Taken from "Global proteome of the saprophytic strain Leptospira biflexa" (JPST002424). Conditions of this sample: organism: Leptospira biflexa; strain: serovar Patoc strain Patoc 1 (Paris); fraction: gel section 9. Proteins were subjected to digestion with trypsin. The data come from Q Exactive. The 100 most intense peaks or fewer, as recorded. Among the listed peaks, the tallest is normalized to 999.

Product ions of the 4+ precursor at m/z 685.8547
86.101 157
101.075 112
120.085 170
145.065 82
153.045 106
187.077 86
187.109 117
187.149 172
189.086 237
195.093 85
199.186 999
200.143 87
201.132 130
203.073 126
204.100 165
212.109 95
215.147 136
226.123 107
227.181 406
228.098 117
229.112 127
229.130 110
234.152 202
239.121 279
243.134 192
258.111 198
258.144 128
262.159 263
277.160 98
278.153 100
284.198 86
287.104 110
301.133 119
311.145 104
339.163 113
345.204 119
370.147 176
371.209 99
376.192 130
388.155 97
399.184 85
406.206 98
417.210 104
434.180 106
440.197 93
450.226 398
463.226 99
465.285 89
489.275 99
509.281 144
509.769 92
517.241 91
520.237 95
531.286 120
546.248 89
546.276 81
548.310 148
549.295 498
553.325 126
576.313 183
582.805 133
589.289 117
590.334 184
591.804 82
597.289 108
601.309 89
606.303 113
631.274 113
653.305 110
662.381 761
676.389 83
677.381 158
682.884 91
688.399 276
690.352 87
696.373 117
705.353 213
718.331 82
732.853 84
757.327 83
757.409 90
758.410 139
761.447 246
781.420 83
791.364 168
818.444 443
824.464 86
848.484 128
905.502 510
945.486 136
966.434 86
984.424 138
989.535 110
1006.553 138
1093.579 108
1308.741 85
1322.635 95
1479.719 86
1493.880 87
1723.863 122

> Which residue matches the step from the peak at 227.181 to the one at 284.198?
A difference of 57.017 is observed; it matches glycine (G), residue mass 57.021.

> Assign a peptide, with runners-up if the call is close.
  ILGEYLEQASGVSDGQSTGSVIVSESK	0.99

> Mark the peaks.
86.101 [imm L/I], 101.075 [imm Q], 199.186 [a2], 227.181 [b2], 234.152 [y2], 284.198 [b3], 388.155 [internal-SDGQ], 406.206 [internal-EYL], 450.226 [y4], 463.226 [internal-LGEY], 531.286 [y5-H2O], 548.310 [a5], 549.295 [y5], 576.313 [b5], 662.381 [y6], 761.447 [y7], 818.444 [b7], 848.484 [y8], 905.502 [y9], 989.535 [y10-NH3], 1006.553 [y10], 1093.579 [y11], 1723.863 [y18]

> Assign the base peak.
At m/z 199.186 the ion is a2, which denotes the first 2 residues (IL), charge 1+, minus CO.

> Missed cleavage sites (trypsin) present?
No missed sites.

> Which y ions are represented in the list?
y2, y4, y5, y6, y7, y8, y9, y10, y11 and y18.

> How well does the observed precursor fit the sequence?
Taking 685.8435 as the calculated m/z, the error equals +16.3 ppm.